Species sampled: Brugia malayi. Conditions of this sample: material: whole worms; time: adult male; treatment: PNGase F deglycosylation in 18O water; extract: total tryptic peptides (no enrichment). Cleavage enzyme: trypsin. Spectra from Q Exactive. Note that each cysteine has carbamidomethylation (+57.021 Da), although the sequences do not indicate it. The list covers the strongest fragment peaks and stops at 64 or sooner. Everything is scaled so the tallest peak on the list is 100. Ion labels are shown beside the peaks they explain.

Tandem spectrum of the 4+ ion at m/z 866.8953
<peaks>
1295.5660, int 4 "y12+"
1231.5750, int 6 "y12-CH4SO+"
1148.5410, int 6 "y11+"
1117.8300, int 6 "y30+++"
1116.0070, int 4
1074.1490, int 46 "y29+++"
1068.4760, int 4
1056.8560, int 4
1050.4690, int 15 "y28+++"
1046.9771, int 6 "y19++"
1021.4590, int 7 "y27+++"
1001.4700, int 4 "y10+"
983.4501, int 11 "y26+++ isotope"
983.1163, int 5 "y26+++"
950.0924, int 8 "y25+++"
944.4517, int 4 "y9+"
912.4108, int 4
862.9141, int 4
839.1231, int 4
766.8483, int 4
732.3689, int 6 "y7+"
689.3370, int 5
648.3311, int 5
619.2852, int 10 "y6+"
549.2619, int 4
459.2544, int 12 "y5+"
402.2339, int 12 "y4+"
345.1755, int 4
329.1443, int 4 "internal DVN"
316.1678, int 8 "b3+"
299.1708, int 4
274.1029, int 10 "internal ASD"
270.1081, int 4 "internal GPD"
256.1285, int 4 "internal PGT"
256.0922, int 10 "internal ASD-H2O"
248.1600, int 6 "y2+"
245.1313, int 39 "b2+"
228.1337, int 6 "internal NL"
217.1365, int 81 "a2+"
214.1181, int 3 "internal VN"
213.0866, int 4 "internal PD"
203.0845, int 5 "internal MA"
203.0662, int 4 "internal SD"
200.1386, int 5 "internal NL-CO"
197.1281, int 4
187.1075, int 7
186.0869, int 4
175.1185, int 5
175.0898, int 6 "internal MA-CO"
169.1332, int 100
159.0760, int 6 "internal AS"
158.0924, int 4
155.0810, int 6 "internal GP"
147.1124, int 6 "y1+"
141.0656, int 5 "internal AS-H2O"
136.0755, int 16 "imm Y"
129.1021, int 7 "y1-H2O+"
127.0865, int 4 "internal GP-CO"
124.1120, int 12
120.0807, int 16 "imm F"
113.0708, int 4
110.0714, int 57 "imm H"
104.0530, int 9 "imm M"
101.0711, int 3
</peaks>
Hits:
1. LMASDVNLEDFHGETPYHIM[+15.9949]FGPDICGPGTK - 0.99
PTMs: oxidation on M20
Chemical formula: C152H226N38O49S3
Calculated mass: 3463.5523 Da
Share of listed intensity explained: 72%
Backbone bonds with an ion: 17 of 30
Organism: Brugia malayi
Residues the ladder does not order: N7-H12, G13-I19, P23-D24, P28-G29